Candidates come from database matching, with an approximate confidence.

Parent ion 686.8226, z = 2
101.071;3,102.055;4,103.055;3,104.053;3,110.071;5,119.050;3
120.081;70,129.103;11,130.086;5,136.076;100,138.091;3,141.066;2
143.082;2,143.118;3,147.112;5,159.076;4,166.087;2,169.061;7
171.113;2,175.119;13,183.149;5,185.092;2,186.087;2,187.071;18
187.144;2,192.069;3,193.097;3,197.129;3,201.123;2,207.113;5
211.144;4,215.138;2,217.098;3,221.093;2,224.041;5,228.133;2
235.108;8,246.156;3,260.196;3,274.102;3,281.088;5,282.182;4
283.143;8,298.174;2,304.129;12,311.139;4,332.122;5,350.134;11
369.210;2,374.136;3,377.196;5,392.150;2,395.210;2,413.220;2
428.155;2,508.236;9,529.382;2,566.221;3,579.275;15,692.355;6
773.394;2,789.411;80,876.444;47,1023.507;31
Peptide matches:
1. EGYFSPLAMMAR: 99%
PTMs: none
Chemical formula: C61H93N15O17S2
Matched intensity: 82%
Source protein: Uncharacterized protein YpjD (ypjD, P42979)
Location: 22-33
Measured neutral mass: 1371.631 Da
Marked peaks:
101.071;3 n/a,102.055;4 a1,103.055;3 n/a,104.053;3 M immonium,110.071;5 n/a,119.050;3 n/a
120.081;70 F immonium,129.103;11 n/a,130.086;5 n/a,136.076;100 Y immonium,138.091;3 n/a,141.066;2 n/a
143.082;2 n/a,143.118;3 n/a,147.112;5 n/a,159.076;4 a2,166.087;2 n/a,169.061;7 b2-H2O
171.113;2 n/a,175.119;13 y1,183.149;5 int. PL-CO,185.092;2 int. SP,186.087;2 n/a,187.071;18 b2
187.144;2 n/a,192.069;3 n/a,193.097;3 int. GY-CO,197.129;3 n/a,201.123;2 n/a,207.113;5 int. FS-CO
211.144;4 int. PL,215.138;2 n/a,217.098;3 int. FS-H2O,221.093;2 int. GY,224.041;5 n/a,228.133;2 n/a
235.108;8 int. FS,246.156;3 y2,260.196;3 n/a,274.102;3 n/a,281.088;5 n/a,282.182;4 int. PLA
283.143;8 int. YF-CO,298.174;2 int. SPL,304.129;12 n/a,311.139;4 int. YF,332.122;5 b3-H2O,350.134;11 b3
369.210;2 n/a,374.136;3 n/a,377.196;5 y3,392.150;2 n/a,395.210;2 y7 2+,413.220;2 int. PLAM
428.155;2 n/a,508.236;9 y4,529.382;2 n/a,566.221;3 b5-H2O,579.275;15 y5,692.355;6 y6
773.394;2 n/a,789.411;80 y7,876.444;47 y8,1023.507;31 y9

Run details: Sample source (organism): Bacillus subtilis subsp. subtilis str. 168. Recorded for this sample: strain: 168. Proteins were subjected to digestion with trypsin. MS/MS acquired on Q Exactive.